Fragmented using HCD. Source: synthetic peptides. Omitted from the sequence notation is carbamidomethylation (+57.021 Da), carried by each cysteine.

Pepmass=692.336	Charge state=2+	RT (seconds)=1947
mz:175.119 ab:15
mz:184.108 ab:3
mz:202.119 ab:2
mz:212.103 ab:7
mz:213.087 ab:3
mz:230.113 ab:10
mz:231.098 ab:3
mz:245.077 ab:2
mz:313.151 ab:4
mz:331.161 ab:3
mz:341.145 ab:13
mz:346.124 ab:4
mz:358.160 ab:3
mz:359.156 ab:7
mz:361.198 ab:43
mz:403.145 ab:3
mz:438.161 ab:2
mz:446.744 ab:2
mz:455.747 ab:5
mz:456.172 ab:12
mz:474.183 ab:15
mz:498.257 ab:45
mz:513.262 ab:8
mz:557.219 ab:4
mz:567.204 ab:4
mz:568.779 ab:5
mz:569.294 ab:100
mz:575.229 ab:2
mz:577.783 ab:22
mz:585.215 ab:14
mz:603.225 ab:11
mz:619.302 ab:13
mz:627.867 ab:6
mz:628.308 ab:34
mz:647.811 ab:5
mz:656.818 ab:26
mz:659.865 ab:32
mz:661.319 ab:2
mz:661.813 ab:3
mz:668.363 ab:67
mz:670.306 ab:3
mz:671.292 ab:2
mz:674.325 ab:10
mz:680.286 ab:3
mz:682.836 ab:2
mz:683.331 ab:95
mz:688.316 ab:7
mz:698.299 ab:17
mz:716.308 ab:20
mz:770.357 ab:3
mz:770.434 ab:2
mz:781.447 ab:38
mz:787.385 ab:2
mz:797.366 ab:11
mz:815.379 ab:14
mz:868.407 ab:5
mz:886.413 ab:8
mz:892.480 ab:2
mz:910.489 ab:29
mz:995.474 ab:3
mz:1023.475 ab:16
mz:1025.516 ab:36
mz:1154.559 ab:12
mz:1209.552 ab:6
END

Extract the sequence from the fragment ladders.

Precursor (2+) at m/z 692.336: neutral mass 1382.657 Da.

y series | from C-terminus | start H2O + H+ (19.018):
y1 175.119: +156.101 = R
y2 361.198: +186.079 = W
y3 498.257: +137.059 = H
y4 569.294: +71.037 = A
y5 668.363: +99.069 = V
y6 781.447: +113.084 = L/I
y7 910.489: +129.042 = E
y8 1025.516: +115.027 = D
y9 1154.559: +129.043 = E
MH+ - last y ion: 229.11 = perhaps Q + T (order unknown)

b-ion series, N-terminus onward, starting at 1.007 (a proton):
b? 230.113: +229.106 = perhaps Q + T (order unknown)
b? 359.156: +129.043 = E
b? 474.183: +115.027 = D
b? 603.225: +129.042 = E
b? 716.308: +113.083 = L/I
b? 815.379: +99.071 = V
b? 886.413: +71.034 = A
b? 1023.475: +137.062 = H
b? 1209.552: +186.077 = W
Last b -> MH+ - H2O (whole peptide): 156.10 = R

So far the sequence reads [229.106]EDELVAHWR, with masses in place of the unread parts. L = Leu or Ile.

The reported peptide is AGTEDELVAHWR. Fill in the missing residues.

The gap of 229.106 is AGT, calculated 229.106.
Total: 1382.658 Da calculated, 1382.657 Da from the precursor.

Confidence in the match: 99%
Annotated peaks: y1 175.119, a3 202.119, b3-18 212.103, int(TE-18) 213.087, b3 230.113, int(TE) 231.098, int(ED) 245.077, a4 331.161, b4-18 341.145, int(TED) 346.124, int(DEL) 358.160, b4 359.156, y2 361.198, int(GTED) 403.145, y7-18^2 446.744, y7^2 455.747, b5-18 456.172, b5 474.183, y3 498.257, y8^2 513.262, y9-18^2 568.779, y4 569.294, a6 575.229, y9^2 577.783, b6-18 585.215, b6 603.225, y10-18^2 619.302, y10^2 628.308, y11-18^2 647.811, y11^2 656.818, y5 668.363, precursor-18^2 683.331, a7 688.316, b7-18 698.299, b7 716.308, y6 781.447, a8 787.385, b8-18 797.366, b8 815.379, b9-18 868.407, b9 886.413, y7-18 892.480, y7 910.489, a10 995.474, b10 1023.475, y8 1025.516, y9 1154.559, b11 1209.552